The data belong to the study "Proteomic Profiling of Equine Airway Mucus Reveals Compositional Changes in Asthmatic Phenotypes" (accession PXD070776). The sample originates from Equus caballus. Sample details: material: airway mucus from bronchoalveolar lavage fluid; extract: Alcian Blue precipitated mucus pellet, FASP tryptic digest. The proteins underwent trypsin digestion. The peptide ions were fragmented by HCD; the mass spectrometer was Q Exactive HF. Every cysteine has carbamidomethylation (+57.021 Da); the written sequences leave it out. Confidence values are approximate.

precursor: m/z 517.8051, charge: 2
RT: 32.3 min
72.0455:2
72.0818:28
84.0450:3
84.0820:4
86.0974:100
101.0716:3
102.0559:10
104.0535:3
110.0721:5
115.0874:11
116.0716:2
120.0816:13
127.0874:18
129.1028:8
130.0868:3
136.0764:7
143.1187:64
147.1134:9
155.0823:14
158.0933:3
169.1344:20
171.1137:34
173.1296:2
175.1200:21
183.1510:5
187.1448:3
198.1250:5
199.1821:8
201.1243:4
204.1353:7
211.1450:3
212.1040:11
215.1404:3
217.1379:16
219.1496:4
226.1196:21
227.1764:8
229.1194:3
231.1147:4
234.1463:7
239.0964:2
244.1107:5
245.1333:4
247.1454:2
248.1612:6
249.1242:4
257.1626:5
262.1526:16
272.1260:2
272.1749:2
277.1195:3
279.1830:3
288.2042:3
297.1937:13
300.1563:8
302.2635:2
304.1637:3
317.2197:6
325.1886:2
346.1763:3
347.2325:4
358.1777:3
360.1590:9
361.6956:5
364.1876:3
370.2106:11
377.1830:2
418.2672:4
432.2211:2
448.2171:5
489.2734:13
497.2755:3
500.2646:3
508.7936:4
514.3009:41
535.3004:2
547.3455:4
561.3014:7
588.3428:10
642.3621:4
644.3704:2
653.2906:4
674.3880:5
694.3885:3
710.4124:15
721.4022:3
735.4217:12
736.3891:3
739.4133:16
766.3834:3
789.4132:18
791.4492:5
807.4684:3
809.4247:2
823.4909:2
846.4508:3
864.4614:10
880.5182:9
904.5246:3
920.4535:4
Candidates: {"GPGIYSLLSK": "90%"}
Molecular formula: C48H79N11O14
Peak identities: 84.0820: Imm-K-NH3 | 86.0974: Imm-L/I | 127.0874: a(2) | 129.1028: y(1)-H2O | 130.0868: y(1)-NH3 | 136.0764: Imm-Y | 147.1134: y(1) | 155.0823: b(2) | 212.1040: b(3) | 234.1463: y(2) | 297.1937: a(4) | 325.1886: b(4) | 346.1763: int. IYS-H2O | 347.2325: y(3) | 364.1876: int. IYS | 508.7936: prec-H2O++ | 547.3455: y(5) | 710.4124: y(6) | 823.4909: y(7) | 880.5182: y(8)